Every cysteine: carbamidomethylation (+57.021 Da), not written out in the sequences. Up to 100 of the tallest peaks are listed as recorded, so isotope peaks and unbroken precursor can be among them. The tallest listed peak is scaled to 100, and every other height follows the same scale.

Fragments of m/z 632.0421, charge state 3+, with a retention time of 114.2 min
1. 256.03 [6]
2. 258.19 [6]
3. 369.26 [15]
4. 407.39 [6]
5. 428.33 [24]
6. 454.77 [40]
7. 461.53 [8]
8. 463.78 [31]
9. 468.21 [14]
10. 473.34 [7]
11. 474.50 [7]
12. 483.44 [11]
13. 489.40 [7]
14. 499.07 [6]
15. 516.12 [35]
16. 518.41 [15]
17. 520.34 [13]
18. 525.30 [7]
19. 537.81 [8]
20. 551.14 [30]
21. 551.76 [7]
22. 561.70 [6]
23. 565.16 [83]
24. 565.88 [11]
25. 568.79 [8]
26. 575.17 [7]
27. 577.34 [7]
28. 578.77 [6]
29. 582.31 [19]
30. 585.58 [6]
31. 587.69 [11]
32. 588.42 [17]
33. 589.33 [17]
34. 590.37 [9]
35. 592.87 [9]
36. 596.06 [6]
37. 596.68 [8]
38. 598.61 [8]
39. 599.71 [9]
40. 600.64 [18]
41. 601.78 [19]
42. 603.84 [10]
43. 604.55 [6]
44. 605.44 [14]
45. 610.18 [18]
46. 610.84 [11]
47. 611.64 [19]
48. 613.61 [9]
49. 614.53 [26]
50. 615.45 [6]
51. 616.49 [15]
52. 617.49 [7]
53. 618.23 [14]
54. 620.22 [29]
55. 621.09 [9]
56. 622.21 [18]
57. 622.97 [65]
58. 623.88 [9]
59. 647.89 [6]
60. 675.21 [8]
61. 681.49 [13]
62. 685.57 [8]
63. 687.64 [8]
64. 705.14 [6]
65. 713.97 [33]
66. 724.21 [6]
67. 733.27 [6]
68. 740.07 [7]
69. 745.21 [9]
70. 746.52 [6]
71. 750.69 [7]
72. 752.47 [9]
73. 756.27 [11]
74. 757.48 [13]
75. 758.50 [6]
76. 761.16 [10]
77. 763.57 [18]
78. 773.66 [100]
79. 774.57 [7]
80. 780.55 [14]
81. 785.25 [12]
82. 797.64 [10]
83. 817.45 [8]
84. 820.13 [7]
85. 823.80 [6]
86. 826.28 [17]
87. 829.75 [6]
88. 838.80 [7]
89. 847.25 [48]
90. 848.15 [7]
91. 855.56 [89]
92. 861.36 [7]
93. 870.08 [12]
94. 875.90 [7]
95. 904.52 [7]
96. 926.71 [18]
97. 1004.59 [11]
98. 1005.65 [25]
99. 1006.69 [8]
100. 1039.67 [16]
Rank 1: [+43.0058]-VILVGGSTRIPAVQEAIK
Chance of being right: 85%
Next best: something unlisted - 15%
Molecular formula: C84H148N24O25 | Monoisotopic mass: 1893.1047 Da | Precursor mass error: -0.1 ppm | Explained intensity: 34% | Backbone bonds with an ion: 11 of 17 | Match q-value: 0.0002 | Species: Bacillus subtilis | Precursor neutral mass: 1893.104 Da | Residues whose order the peaks leave open: V1-I2, T8-R9, Q14-K18
Peak labels: 369.26 is b3, 428.33 is y8^2+, 454.77 is b9-H2O^2+, 463.78 is b9^2+, 468.21 is b4, 520.34 is b10^2+, 525.30 is b5, 568.79 is b11^2+, 582.31 is b6, 588.42 is y5, 613.61 is y11^2+, 685.57 is y13^2+, 687.64 is y6, 713.97 is y14^2+, 752.47 is b8-H2O, 763.57 is y15^2+, 773.66 is b15-H2O^2+, 820.13 is y16^2+, 855.56 is y8, 926.71 is b9, 1039.67 is b10

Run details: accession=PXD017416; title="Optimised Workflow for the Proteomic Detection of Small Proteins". The sample was obtained from Bacillus subtilis subsp. subtilis str. 168. Recorded for this sample: strain: 168 trp+; material: cells; extract: Lys-C digest; method: LTQ Orbitrap Elite, CID. The spectra were recorded with CID fragmentation. Fragment masses are of low resolution, good to about 0.5 m/z.